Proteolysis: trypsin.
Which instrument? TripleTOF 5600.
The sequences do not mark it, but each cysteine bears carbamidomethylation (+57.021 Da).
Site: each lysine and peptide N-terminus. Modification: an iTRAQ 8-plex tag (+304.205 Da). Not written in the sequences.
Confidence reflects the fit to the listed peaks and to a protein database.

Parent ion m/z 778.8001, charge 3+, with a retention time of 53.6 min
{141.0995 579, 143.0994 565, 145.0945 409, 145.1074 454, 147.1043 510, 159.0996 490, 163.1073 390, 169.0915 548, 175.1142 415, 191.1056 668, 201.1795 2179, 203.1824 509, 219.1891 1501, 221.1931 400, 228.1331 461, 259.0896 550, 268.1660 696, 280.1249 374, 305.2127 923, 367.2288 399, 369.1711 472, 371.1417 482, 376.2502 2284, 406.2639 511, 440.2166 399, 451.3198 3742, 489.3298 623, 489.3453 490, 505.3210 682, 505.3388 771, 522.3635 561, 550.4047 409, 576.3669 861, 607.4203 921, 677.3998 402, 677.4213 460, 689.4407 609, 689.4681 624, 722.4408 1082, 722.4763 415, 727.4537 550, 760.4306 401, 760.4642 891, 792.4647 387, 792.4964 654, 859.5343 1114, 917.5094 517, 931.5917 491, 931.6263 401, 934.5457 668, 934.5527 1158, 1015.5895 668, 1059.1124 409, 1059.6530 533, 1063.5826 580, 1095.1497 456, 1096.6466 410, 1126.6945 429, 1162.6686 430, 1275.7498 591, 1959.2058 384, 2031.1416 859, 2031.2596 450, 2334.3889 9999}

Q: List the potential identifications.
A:
1) ALSILEQLVEPDDRK [0.99]

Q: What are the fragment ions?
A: 451.3198 [y1]; 376.2502 [b1]; 722.4408 [y3]; 305.2127 [whole tag]; 607.4203 [y2]; 576.3669 [b3]; 489.3298 [b2]; 689.4407 [b4]; 1063.5826 [y6]; 1059.6530 [b7]; 917.5094 [y5-NH3]; 931.5917 [b6]

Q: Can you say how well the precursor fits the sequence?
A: Error +15.8 ppm vs. calculated m/z 778.7878.

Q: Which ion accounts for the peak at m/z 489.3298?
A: m/z 489.3298 is b2: the first 2 residues (AL), charge 1+.

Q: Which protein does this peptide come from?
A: Tetratricopeptide SHNi-TPR domain-containing protein (Ahy_B05g079494, A0A444Z9Z3), residues 314 to 328 (not unique: other genes encoding it, 1).